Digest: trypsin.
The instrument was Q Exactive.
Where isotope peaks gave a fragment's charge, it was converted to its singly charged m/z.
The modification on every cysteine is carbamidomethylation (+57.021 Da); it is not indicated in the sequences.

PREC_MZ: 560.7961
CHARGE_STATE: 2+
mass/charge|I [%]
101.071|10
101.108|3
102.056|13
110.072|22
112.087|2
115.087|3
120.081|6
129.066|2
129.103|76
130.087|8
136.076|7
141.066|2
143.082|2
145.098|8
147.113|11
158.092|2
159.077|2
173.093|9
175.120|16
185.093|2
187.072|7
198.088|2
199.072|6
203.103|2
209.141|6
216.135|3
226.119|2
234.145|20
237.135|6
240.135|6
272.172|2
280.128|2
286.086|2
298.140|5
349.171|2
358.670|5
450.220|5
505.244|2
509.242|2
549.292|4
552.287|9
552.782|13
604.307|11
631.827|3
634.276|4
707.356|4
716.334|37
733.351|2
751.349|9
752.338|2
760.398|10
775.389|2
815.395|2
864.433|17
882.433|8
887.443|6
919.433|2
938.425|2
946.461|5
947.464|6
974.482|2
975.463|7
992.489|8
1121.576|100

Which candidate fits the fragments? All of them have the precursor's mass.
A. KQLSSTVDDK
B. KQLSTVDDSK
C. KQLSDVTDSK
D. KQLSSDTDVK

Best fit: C
A count of matched b and y ions gives 5 for A, 8 for B, 10 for C and 6 for D.

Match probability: 99%
Annotation:
101.07  Q immonium
101.11  a1
129.10  y1-H2O
130.09  y1-NH3
147.11  y1
216.14  y2-H2O
234.15  y2
240.14  b2-NH3
349.17  y3
450.22  y4
549.29  y5
552.29  p-NH3^2
751.35  y7
864.43  y8
887.44  b8
974.48  b9
975.46  y9-NH3
992.49  y9